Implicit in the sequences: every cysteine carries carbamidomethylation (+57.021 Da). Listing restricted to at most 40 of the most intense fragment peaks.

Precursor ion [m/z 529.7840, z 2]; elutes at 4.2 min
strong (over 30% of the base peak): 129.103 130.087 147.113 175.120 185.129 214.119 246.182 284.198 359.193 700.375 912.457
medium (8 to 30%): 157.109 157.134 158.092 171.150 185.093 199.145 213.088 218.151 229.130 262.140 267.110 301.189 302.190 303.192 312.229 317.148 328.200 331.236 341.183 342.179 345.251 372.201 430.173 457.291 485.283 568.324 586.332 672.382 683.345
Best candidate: RQSITNPDK (prob. 99%)
PTMs: none; Formula: C43H75N15O16; Theoretical neutral mass: 1057.5516 Da; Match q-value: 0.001; Measured neutral mass: 1057.553 Da; Order not shown by the fragments: R1-S3
Labelled peaks:
b6: 700.375
y1: 147.113
y1-H2O: 129.103
y3: 359.193
y1-NH3: 130.087
b8: 912.457
internal-PD: 213.088
y2: 262.140
b5: 586.332
a6: 672.382
b4: 485.283
b5-H2O: 568.324
b6-NH3: 683.345
internal-PD-CO: 185.093
y3-H2O: 341.183
b6-NH3++: 342.179
a4: 457.291
b3: 372.201

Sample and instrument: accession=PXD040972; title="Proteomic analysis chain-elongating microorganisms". Experimental condition: organism: Clostridium kluyveri-dominated enrichment culture; material: cell pellet; medium: mineral medium. The sample was digested using trypsin. Which instrument and fragmentation? Q Exactive and HCD.